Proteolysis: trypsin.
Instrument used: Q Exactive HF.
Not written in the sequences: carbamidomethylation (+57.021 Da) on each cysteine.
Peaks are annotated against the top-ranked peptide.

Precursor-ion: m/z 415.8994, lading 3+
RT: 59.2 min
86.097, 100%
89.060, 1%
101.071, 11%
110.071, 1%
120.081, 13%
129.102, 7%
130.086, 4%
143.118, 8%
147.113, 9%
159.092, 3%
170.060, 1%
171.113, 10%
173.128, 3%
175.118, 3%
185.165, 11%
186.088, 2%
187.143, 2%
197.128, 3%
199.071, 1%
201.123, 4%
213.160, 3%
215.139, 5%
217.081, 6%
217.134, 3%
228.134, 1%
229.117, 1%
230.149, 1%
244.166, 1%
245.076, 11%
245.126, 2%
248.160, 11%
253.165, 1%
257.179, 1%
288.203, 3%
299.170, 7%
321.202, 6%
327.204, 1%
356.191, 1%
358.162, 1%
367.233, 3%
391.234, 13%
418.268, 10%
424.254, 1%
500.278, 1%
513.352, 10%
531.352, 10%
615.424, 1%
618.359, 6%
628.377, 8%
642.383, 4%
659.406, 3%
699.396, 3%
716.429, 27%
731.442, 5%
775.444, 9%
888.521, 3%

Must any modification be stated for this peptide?
Nope.

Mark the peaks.
86.097: L/I immonium
120.081: F immonium
129.102: y1-H2O
130.086: y1-NH3
147.113: y1
201.123: a2
217.081: internal DE-CO
229.117: b2
244.166: y2
245.076: internal DE
257.179: y4++
358.162: b3
500.278: y8-H2O++
513.352: y4
628.377: y5
775.444: y6
888.521: y7

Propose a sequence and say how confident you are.
IDELFDLRPK, 99%